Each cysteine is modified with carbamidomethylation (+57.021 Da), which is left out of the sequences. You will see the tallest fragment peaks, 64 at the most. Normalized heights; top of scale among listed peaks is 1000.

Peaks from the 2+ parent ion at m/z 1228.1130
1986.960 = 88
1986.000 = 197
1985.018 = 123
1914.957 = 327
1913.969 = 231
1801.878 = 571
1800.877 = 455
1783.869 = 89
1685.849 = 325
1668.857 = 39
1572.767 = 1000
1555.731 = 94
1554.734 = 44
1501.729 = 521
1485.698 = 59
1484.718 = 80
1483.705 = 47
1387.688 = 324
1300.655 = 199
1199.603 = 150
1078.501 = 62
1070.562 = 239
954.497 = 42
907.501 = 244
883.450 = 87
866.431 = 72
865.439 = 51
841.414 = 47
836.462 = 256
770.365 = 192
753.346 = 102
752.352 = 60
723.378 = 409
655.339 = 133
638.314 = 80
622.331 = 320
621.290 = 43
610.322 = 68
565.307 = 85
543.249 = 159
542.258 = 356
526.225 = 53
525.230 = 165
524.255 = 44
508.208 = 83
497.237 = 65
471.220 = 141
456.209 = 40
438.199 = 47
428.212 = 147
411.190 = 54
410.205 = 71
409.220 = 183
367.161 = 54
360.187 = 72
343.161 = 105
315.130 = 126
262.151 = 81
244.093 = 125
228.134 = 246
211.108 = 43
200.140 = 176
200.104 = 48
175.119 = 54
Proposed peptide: NLDQALDIANSTEYALTGGVFSR - very high, 99%
Mods: none
Calculated monoisotopic mass: 2454.2027 Da
Intensity explained: 83%
Backbone bonds with an ion: 20 of 22
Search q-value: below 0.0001
Protein match: L-glutamate gamma-semialdehyde dehydrogenase (putA, Q6MNK1)
Protein positions: 886-908
Organism: Bdellovibrio bacteriovorus
Stretches of unproven order: N1-L2, G19-V20
Labelled peaks:
y1: 175.119
y2: 262.151
y3: 409.220
y5: 565.307
y6: 622.331
y7: 723.378
y8: 836.462
y9: 907.501
y10: 1070.562
y11: 1199.603
y12: 1300.655
y13: 1387.688
y14: 1501.729
y15: 1572.767
y16: 1685.849
y17: 1800.877
y18: 1913.969
b2: 228.134
b3: 343.161
b4: 471.220
b5: 542.258
b6: 655.339
b7: 770.365
b8: 883.450
b9: 954.497
y15-NH3: 1555.731
b2-NH3: 211.108
b5-NH3: 525.230
b6-NH3: 638.314
b7-H2O: 752.352
b7-NH3: 753.346
b8-H2O: 865.439
b8-NH3: 866.431
a2: 200.140
internal-QA: 200.104
internal-DQ: 244.093
internal-DQA: 315.130
internal-LDQA: 428.212
y17+i: 1801.878
y18+i: 1914.957

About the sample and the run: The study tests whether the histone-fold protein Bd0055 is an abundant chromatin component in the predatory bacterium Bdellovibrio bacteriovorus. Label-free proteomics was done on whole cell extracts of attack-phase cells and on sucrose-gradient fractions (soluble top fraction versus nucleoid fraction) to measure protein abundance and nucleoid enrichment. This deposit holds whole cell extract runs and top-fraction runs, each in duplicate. Enzyme used for proteolysis: trypsin. Acquired with HCD fragmentation.